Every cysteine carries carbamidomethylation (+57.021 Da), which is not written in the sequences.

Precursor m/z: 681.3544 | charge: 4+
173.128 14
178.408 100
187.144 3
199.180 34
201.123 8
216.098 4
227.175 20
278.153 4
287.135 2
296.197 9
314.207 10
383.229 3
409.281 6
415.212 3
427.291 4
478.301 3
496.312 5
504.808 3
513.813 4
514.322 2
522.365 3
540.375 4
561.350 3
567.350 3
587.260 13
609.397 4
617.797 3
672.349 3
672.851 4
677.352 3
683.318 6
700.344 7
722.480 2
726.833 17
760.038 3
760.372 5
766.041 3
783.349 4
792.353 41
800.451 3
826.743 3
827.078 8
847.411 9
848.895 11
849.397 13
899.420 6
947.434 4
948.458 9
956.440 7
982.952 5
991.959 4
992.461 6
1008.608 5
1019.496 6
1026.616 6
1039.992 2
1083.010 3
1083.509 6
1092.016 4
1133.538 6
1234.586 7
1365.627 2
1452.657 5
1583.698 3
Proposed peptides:
1. LLSIISLANTLMSMTNATFIGDHMK, very strong
Backbone bonds with an ion: 20 of 24; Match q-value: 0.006; Taxon: Homo sapiens; Order not shown by the fragments: S6-L7, G21-D22, M24-K25
Peak identities:
internal-LS-CO	173.128
a2	199.180
internal-LS	201.123
internal-NT	216.098
b2	227.175
y2	278.153
internal-ANT	287.135
b3-H2O	296.197
b3	314.207
b4-H2O	409.281
y3	415.212
b4	427.291
b5-H2O	522.365
b5	540.375
y5	587.260
b6-H2O	609.397
y11++	617.797
y12++	683.318
y6	700.344
b7-H2O	722.480
y13++	726.833
y21+++	766.041
y14-H2O++	783.349
y14++	792.353
y7	847.411
y15++	848.895
y15++ M+1	849.397
y16++	899.420
y17-H2O++	947.434
y8	948.458
y17++	956.440
y18-H2O++	982.952
y18++	991.959
y18++ M+1	992.461
b10-H2O	1008.608
y9	1019.496
b10	1026.616
y19-NH3++	1039.992
y20-H2O++	1083.010
y20-NH3++	1083.509
y20++	1092.016
y10	1133.538
y11	1234.586
y12	1365.627
y13	1452.657
y14	1583.698

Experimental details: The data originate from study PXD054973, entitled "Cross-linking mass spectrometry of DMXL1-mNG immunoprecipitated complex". The material is from Homo sapiens. Sample conditions: strain: U2OS; material: cells; genotype: DMXL1-mNeonGreen tagged; extract: anti-mNeonGreen immunoprecipitate, DSSO cross-linked peptides. Proteolysis was carried out with trypsin. Peptides were fragmented with HCD and the spectra were recorded on Orbitrap Fusion Lumos.